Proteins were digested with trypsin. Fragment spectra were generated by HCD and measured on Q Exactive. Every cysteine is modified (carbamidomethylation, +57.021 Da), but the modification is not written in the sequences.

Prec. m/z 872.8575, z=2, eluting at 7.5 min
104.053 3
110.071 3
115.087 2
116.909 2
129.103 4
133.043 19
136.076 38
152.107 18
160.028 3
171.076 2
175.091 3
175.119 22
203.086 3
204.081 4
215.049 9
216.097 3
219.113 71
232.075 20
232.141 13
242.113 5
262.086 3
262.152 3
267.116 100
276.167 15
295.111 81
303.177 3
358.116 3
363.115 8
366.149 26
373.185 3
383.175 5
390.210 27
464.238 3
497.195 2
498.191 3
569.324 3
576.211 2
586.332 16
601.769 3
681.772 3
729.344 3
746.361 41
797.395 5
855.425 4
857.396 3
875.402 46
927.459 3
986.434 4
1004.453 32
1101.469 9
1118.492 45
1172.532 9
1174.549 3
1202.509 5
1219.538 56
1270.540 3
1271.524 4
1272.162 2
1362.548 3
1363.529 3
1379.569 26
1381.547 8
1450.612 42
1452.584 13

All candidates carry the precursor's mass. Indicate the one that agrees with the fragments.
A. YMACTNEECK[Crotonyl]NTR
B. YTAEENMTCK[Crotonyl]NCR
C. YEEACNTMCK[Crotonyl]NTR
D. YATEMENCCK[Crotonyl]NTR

Answer A: YMACTNEECK[Crotonyl]NTR.

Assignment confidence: 99%
Identified fragments: [(104.053, "M immonium"), (133.043, "C(cam) immonium"), (136.076, "Y immonium"), (175.091, "int MA-CO"), (175.119, "y1"), (203.086, "int MA"), (204.081, "int AC-CO"), (216.097, "int TN"), (232.075, "int AC"), (262.086, "int CT"), (267.116, "a2"), (276.167, "y2"), (295.111, "b2"), (363.115, "int MAC"), (366.149, "b3"), (373.185, "y3-NH3"), (390.210, "y3"), (586.332, "y4"), (681.772, "y10-NH3(2+)"), (746.361, "y5"), (857.396, "y6-H2O"), (875.402, "y6"), (986.434, "y7-H2O"), (1004.453, "y7"), (1101.469, "y8-NH3"), (1118.492, "y8"), (1202.509, "y9-NH3"), (1219.538, "y9"), (1362.548, "y10-NH3"), (1379.569, "y10"), (1450.612, "y11")]